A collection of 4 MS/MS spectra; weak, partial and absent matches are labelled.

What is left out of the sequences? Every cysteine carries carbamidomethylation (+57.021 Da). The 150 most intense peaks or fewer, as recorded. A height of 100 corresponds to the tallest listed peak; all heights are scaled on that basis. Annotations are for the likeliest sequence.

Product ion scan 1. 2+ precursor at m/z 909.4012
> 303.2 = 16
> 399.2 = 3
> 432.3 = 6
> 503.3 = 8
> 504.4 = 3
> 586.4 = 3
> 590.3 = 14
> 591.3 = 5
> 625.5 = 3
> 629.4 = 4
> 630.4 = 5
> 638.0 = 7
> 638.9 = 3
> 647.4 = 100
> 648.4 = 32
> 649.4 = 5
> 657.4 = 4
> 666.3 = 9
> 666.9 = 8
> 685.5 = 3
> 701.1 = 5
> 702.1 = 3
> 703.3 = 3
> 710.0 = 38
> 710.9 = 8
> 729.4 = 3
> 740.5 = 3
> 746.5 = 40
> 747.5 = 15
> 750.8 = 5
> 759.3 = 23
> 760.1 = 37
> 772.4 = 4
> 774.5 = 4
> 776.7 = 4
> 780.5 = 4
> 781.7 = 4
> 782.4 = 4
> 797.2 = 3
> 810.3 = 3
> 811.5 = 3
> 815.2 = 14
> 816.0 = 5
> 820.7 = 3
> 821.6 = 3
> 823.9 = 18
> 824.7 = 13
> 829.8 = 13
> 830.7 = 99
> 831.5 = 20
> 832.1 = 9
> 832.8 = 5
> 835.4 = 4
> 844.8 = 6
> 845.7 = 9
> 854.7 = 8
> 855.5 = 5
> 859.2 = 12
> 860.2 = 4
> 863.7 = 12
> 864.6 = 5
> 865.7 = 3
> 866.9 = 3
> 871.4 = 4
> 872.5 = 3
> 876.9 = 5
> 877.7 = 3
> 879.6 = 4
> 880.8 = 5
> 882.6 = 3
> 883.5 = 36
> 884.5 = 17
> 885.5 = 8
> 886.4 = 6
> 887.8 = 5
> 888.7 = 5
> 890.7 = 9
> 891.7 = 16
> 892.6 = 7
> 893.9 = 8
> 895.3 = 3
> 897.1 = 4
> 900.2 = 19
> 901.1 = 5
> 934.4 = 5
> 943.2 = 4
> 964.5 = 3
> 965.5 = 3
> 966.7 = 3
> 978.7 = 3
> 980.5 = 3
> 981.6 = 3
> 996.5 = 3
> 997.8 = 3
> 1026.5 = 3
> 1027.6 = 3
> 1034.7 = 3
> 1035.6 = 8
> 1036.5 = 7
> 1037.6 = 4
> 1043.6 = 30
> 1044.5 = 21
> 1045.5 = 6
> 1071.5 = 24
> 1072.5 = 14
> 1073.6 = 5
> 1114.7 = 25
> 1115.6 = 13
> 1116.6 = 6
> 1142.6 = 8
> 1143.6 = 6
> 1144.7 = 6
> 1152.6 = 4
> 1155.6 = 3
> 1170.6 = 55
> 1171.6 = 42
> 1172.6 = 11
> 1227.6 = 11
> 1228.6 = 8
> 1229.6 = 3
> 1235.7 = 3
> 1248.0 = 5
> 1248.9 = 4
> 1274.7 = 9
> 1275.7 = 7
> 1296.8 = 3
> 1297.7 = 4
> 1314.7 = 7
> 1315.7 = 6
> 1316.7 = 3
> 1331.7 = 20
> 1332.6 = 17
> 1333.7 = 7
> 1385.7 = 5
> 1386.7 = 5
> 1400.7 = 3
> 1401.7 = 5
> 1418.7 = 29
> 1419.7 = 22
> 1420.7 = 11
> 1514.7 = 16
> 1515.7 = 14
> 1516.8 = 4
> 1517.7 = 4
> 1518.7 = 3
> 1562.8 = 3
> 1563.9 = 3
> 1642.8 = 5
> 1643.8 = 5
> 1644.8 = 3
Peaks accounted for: [(303.2, "y_2"), (432.3, "y_3"), (503.3, "y_4"), (590.3, "y_5"), (647.4, "y_6"), (746.5, "y_7"), (883.5, "y_8"), (1043.6, "y_9"), (1114.7, "y_10"), (1274.7, "y_11"), (1331.7, "y_12"), (666.3, "y_12²⁺"), (1418.7, "y_13"), (710.0, "y_13²⁺"), (823.9, "y_15²⁺"), (774.5, "b_8"), (934.4, "b_9"), (1071.5, "b_10"), (1170.6, "b_11"), (1227.6, "b_12"), (1314.7, "b_13"), (1385.7, "b_14"), (1514.7, "b_15"), (1642.8, "b_16"), (630.4, "y_6-NH3"), (729.4, "y_7-NH3"), (1026.5, "y_9-NH3"), (1400.7, "y_13-H2O"), (1401.7, "y_13-NH3"), (815.2, "y_15-H2O²⁺"), (685.5, "b_7-H2O"), (1152.6, "b_11-H2O"), (1142.6, "a_11"), (900.2, "prec-H2O²⁺"), (504.4, "y_4 M+1"), (591.3, "y_5 M+1"), (648.4, "y_6 M+1"), (747.5, "y_7 M+1"), (884.5, "y_8 M+1"), (1044.5, "y_9 M+1"), (1072.5, "b_10 M+1"), (1115.6, "y_10 M+1"), (1171.6, "b_11 M+1"), (1228.6, "b_12 M+1"), (1275.7, "y_11 M+1"), (1315.7, "b_13 M+1"), (1332.6, "y_12 M+1"), (1386.7, "b_14 M+1"), (1419.7, "y_13 M+1"), (1515.7, "b_15 M+1"), (1643.8, "b_16 M+1")]
Proposed sequence: GLEVSGCACHVGSAEQR selected as M+1 (near certain, 99%)
Mods: only the fixed ones; Molecular formula: C71H117N25O27S2; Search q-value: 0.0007

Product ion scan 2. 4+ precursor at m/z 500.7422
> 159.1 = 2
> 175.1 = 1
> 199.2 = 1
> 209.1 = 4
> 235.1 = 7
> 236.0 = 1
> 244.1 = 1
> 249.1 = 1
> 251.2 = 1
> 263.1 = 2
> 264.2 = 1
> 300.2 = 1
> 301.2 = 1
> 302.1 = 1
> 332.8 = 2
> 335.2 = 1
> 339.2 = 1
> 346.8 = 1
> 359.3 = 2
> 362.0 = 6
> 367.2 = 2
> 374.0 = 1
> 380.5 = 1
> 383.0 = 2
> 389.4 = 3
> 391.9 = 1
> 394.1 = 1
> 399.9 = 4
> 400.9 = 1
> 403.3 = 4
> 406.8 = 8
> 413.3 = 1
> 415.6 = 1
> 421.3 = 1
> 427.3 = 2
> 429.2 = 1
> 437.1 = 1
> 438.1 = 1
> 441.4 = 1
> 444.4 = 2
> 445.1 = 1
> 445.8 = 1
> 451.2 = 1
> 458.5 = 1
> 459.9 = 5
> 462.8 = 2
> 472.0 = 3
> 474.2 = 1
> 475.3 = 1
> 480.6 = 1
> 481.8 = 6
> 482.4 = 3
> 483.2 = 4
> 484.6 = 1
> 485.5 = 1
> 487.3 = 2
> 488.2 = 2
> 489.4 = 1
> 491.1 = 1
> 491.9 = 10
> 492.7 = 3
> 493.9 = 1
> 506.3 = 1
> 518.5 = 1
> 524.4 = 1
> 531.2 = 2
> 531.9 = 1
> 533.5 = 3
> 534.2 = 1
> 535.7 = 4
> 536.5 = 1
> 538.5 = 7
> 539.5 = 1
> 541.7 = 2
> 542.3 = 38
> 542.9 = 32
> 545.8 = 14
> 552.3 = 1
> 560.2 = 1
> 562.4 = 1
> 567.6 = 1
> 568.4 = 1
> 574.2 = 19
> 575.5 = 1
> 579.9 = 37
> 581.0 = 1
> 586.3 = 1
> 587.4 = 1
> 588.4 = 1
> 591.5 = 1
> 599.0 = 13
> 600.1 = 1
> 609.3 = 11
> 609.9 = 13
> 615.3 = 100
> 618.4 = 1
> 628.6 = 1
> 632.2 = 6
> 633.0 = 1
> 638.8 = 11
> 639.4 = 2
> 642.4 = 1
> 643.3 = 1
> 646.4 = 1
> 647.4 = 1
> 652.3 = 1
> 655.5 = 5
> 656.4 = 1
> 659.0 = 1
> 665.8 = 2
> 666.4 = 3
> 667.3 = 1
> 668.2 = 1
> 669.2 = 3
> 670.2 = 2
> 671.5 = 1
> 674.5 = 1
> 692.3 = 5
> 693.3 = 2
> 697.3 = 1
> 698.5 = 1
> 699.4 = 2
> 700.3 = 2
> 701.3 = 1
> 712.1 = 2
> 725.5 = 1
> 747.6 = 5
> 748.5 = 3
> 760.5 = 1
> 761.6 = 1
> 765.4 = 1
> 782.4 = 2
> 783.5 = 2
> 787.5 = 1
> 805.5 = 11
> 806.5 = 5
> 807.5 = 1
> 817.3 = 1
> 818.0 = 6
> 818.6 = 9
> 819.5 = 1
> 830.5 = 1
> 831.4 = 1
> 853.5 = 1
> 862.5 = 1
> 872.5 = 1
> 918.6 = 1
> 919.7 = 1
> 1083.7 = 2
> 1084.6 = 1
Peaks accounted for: [(481.8, "y_8²⁺"), (538.5, "y_9²⁺"), (574.2, "y_10²⁺"), (665.8, "y_12²⁺"), (747.6, "y_13²⁺"), (579.9, "y_15³⁺"), (263.1, "b_2"), (669.2, "b_5"), (782.4, "b_6"), (235.1, "a_2"), (609.3, "y_5 or y_11²⁺"), (670.2, "b_5 M+1")]
Proposed sequence: DFNEYLAALSEHHDIPK selected as M+1 (near certain, 99%)
Mods: none; Molecular formula: C90H131N23O29; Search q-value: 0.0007

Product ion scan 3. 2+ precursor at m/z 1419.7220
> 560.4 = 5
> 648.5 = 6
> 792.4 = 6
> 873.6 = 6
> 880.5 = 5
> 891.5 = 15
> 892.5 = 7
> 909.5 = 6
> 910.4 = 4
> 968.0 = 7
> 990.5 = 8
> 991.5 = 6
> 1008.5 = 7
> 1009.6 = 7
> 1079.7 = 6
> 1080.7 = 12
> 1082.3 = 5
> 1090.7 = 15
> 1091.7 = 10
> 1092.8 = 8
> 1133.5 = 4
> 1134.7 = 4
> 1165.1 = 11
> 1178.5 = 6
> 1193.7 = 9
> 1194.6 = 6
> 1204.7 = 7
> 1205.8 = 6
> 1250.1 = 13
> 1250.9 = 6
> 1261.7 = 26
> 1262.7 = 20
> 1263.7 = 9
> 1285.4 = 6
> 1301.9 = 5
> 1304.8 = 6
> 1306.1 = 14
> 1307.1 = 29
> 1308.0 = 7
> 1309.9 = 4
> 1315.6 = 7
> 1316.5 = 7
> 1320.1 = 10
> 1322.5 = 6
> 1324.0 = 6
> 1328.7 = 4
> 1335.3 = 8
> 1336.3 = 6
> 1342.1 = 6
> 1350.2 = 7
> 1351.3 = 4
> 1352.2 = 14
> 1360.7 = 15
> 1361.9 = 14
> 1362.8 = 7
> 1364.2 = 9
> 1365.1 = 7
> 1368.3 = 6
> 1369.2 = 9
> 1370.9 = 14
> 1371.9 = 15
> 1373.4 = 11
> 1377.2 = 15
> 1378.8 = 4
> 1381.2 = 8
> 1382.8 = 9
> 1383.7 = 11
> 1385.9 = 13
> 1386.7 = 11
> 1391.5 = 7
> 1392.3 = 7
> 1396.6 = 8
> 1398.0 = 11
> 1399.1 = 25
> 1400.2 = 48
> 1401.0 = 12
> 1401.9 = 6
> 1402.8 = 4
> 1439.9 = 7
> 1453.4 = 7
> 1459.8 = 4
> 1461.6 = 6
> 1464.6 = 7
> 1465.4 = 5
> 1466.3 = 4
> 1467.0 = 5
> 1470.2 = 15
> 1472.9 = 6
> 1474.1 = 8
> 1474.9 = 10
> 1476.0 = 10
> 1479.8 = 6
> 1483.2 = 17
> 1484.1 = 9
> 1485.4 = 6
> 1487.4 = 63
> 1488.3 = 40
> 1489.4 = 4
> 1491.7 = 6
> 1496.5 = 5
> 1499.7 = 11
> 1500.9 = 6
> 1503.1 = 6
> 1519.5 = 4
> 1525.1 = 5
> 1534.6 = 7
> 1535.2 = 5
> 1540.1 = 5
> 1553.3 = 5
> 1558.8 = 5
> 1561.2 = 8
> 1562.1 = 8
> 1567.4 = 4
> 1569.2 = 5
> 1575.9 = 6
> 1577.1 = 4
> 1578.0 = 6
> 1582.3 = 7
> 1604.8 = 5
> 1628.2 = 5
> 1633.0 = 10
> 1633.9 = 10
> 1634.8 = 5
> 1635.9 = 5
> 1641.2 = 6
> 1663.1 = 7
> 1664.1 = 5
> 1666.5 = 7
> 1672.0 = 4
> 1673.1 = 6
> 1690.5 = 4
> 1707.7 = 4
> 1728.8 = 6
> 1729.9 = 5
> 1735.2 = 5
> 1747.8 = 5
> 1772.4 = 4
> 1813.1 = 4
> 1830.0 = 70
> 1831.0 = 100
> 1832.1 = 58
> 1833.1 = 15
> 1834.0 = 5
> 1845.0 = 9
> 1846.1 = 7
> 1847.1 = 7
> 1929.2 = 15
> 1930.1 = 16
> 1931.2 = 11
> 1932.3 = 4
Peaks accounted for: [(648.5, "y_5"), (880.5, "y_7"), (1090.7, "y_9"), (1204.7, "y_10"), (1261.7, "y_11"), (1360.7, "y_12"), (1830.0, "y_17"), (1929.2, "y_18"), (909.5, "b_8"), (1008.5, "b_9"), (1263.7, "b_12"), (1633.9, "b_16"), (1845.0, "b_18"), (792.4, "b_7-H2O"), (891.5, "b_8-H2O"), (990.5, "b_9-H2O"), (1459.8, "b_14-H2O"), (1558.8, "b_15-H2O"), (910.4, "b_8 M+1"), (991.5, "b_9-H2O M+1"), (1091.7, "y_9 M+1"), (1205.8, "y_10 M+1"), (1262.7, "y_11 M+1"), (1361.9, "y_12 M+1"), (1634.8, "b_16 M+1"), (1846.1, "b_18 M+1"), (1930.1, "y_18 M+1")]
Proposed sequence: TMVTVDYVVPASTLVGNPLTMWSTVR selected as M+1 (likely, 75%); else TMVTVDYVVPASTLVGN[+0.9840]PLTMWSTVR (long shot, 5%); else none of these (long shot, 20%)

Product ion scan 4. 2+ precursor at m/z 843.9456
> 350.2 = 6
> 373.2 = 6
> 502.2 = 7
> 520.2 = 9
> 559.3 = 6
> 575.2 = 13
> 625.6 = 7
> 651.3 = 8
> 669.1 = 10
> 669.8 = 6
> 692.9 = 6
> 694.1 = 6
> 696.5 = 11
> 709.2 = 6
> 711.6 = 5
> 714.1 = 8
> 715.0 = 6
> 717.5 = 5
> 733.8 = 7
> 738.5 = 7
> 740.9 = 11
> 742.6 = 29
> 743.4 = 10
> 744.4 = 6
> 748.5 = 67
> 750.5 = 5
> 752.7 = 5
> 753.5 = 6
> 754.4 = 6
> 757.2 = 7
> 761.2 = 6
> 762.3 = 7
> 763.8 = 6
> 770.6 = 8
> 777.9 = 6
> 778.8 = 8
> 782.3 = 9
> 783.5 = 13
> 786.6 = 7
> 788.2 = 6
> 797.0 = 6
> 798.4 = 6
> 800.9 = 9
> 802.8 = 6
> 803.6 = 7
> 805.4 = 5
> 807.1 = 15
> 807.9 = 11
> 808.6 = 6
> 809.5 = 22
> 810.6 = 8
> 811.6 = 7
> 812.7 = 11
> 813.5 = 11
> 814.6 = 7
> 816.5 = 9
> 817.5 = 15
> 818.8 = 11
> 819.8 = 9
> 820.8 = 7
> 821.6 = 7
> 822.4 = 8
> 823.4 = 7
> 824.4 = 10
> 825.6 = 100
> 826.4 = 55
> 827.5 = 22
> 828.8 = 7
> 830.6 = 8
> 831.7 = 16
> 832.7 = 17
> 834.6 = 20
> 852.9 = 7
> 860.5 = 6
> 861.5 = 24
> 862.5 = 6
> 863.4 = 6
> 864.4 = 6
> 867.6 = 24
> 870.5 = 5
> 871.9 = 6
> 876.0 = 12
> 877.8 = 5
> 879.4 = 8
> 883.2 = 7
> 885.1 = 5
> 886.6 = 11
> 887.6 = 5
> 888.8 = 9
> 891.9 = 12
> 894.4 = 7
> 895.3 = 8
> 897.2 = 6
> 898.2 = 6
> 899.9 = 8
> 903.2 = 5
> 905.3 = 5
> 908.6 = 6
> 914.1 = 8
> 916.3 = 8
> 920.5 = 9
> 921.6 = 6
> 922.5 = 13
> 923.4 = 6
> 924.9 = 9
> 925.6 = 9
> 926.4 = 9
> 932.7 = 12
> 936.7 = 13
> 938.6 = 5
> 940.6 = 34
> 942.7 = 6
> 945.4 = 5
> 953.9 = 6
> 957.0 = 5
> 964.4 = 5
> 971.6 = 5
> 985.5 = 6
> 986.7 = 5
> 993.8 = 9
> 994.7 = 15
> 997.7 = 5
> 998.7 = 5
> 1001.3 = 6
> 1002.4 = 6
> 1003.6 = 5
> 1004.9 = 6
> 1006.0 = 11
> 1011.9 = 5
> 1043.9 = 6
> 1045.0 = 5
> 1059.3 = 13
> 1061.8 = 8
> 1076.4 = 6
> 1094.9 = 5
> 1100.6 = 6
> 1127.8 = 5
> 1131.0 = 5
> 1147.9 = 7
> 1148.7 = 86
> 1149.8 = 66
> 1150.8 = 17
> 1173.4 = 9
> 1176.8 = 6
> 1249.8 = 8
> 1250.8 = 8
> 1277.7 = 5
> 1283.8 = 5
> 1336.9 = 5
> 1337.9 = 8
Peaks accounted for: [(559.3, "y_5"), (696.5, "y_6"), (809.5, "y_7"), (922.5, "y_8"), (1148.7, "y_10"), (1249.8, "y_11"), (669.1, "y_12²⁺"), (742.6, "y_13²⁺"), (350.2, "b_3"), (520.2, "b_5-H2O"), (834.6, "prec-H2O²⁺"), (810.6, "y_7 M+1"), (923.4, "y_8 M+1"), (1149.8, "y_10 M+1"), (1250.8, "y_11 M+1")]
Proposed sequence: MAFSTPEILHALLDK selected as M+1 (very likely, 90%)
Mods: none; Molecular formula: C77H124N18O22S; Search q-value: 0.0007

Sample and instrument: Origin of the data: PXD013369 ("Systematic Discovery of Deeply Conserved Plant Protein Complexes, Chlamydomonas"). The sample analysed here came from Chlamydomonas reinhardtii. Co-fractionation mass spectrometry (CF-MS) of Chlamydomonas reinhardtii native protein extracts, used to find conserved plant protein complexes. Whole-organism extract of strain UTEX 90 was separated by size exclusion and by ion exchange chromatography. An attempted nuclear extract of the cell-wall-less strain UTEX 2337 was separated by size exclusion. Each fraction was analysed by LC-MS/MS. Sample details: run type: fraction series; strain: UTEX 2337 (cell wall-less); material: whole cells; extract: nuclear extract (CelLytic PN kit); method: size exclusion fractionation (BioSep-SEC-s4000), Orbitrap Fusion; fraction: 34. The peptides result from digestion with trypsin. MS2 resolution: low (0.5 m/z tolerance).